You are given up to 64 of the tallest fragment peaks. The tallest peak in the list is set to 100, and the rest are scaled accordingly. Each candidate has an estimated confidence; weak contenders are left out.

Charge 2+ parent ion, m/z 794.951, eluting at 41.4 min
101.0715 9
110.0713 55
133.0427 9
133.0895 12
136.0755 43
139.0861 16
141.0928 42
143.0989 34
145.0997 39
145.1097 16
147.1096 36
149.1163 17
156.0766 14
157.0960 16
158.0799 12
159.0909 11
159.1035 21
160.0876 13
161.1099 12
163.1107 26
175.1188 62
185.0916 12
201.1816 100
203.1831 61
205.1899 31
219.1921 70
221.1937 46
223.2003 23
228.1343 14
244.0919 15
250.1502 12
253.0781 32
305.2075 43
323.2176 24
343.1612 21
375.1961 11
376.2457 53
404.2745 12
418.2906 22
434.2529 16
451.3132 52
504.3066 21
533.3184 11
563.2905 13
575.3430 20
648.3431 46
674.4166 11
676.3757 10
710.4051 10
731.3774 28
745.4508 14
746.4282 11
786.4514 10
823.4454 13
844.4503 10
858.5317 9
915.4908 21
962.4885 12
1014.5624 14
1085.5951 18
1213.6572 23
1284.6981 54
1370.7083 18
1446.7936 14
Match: [+304.2054]-AQAVAIINEAER (99%)
Modifications: an iTRAQ 8-plex tag on the N-terminus
Monoisotopic mass: 1587.8887 Da
Matched intensity: 21%
Backbone bonds with an ion: 8 of 11
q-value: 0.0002
Protein match: Laminin subunit gamma-1 (C7M84_012048, A0A3R7NXU5)
Species: Penaeus vannamei
Residues whose order the peaks leave open: I7-E9, A10-E11
Fragment matches:
175.12 y1
376.25 b1
731.38 y6
1213.66 y11
504.31 b2
915.49 y8
575.34 b3
1085.60 y10
1014.56 y9
745.45 b5
674.42 b4
375.20 y3
786.45 precursor-NH3^2+
844.45 y7
101.07 immonium Q
858.53 b6

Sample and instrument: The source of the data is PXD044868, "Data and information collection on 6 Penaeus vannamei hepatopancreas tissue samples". Derived from Penaeus vannamei. Recorded for this sample: material: hepatopancreas; treatment: white spot syndrome virus infection; time: 12 h post infection. Protease used: trypsin. Acquired on Q Exactive HF.